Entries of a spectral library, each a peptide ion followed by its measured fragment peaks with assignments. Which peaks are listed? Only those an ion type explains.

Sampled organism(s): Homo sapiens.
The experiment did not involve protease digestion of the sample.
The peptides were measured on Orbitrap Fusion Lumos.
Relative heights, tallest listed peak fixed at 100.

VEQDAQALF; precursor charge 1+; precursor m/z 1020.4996
101.071 (63) Imm-Q
166.086 (31) y1
201.123 (51) a2
229.117 (100) b2
357.176 (83) b3
454.191 (26) b4-H2O
472.203 (83) b4
525.231 (59) b5-H2O
543.239 (95) b5
671.299 (45) b6
742.337 (65) b7
Confidence: 99%